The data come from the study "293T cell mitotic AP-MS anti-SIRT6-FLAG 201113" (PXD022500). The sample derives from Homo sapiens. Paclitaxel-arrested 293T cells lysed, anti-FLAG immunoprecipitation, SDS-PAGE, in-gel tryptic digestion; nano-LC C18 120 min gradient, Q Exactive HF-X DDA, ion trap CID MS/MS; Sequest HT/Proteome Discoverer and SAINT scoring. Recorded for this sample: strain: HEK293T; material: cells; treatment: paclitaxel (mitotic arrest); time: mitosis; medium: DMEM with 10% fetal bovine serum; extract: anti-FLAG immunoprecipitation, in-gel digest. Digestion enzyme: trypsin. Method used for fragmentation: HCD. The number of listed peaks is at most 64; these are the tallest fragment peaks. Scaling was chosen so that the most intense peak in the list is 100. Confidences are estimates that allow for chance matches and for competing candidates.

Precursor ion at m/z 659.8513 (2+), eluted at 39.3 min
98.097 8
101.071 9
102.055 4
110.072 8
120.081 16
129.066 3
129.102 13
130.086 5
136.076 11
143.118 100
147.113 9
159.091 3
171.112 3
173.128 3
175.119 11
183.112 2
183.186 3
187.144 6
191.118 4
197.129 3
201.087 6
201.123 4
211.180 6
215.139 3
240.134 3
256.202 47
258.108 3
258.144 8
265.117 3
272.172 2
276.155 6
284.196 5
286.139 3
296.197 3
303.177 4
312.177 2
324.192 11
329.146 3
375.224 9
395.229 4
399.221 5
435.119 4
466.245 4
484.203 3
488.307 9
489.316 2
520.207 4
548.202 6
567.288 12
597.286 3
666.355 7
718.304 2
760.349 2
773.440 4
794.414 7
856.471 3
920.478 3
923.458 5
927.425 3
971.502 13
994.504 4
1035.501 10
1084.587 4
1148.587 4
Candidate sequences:
#1 (cam)-LLDM(ox)DGIIVEK | probable
Monoisotopic mass: 1317.6850 Da | Explained intensity: 57% | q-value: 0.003 | Protein match: Eukaryotic translation initiation factor 3 subunit A (EIF3A, Q14152) | Location: 341-351 | Measured neutral mass: 1317.688 Da | Stretches of unproven order: D5-G6
Matched peaks: 102.055 (immonium E), 129.102 (y1-H2O+), 130.086 (y1-NH3+), 143.118 (a1+), 147.113 (y1+), 171.112 (b1+), 256.202 (a2+), 258.144 (y2-H2O+), 276.155 (y2+), 284.196 (b2+), 286.139 (int DGI), 375.224 (y3+), 399.221 (b3+), 435.119 (int DM(ox)DG), 488.307 (y4+), 597.286 (b5-CH4SO+), 718.304 (b6+), 773.440 (y7+), 920.478 (y8+), 971.502 (y9-CH4SO+), 1035.501 (y9+), 1084.587 (y10-CH4SO+), 1148.587 (y10+)